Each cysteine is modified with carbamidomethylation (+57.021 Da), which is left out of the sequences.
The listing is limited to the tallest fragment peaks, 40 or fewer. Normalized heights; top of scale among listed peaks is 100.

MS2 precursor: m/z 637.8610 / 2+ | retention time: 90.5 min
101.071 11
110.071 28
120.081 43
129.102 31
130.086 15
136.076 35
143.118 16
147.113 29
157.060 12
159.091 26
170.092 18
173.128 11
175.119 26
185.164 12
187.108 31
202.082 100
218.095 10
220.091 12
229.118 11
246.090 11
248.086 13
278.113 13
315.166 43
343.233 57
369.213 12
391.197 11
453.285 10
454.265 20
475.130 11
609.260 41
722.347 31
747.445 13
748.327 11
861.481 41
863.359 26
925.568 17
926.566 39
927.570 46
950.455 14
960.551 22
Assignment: SNLVNYIQPVK
Confidence in the match: 99%
Elemental formula: C58H95N15O17 | Theoretical neutral mass: 1273.7030 Da | Error: +3.5 ppm | Neutral mass: 1273.707 Da | Stretches of unproven order: S1-N2, Y6-Q8, P9-V10
Annotated peaks:
* 202.08 = b2
* 343.23 = y3
* 315.17 = b3
* 861.48 = y7
* 136.08 = immonium Y
* 129.10 = y1-H2O
* 147.11 = y1
* 960.55 = y8
* 454.27 = y4-NH3
* 130.09 = y1-NH3
* 747.45 = y6
* 391.20 = NYI internal
* 101.07 = immonium Q
* 453.29 = y4-H2O

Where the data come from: Sample: Mus musculus. Digest: trypsin. The peptide ions were fragmented by HCD; the mass spectrometer was Q Exactive Plus.